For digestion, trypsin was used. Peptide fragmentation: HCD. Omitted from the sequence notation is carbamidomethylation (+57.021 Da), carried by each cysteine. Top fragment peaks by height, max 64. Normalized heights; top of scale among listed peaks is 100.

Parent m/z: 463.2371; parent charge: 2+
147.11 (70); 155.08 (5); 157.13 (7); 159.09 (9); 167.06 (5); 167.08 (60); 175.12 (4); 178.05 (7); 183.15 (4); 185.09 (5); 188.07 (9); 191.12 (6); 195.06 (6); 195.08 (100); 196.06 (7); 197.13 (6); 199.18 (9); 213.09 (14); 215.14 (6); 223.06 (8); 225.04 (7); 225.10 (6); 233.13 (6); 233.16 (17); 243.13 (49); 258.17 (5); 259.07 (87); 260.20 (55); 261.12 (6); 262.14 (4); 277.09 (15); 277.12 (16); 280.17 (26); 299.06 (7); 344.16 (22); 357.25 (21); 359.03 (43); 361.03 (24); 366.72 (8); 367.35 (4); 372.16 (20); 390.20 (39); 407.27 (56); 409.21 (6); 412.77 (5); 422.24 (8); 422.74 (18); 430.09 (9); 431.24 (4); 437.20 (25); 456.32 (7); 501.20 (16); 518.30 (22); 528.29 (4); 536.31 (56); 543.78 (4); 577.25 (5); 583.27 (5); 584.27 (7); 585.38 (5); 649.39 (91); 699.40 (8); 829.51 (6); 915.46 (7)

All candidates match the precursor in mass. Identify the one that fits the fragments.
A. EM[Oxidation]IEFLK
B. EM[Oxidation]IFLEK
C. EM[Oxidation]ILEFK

The answer is EM[Oxidation]IEFLK, option A. Match counts for b and y ions: 6 for A, 4 for B and 4 for C.

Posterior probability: 0.99
Peak annotations: 147.11 (y1), 260.20 (y2), 407.27 (y3), 536.31 (y4), 649.39 (y5), 277.09 (b2), 518.30 (y4-18), 390.20 (y6-17^2), 213.09 (b2-64), 259.07 (b2-18), 372.16 (b3-18), 501.20 (b4-18), 431.24 (parent-64^2), 215.14 (int IE-28), 243.13 (int IE), 277.12 (int EF)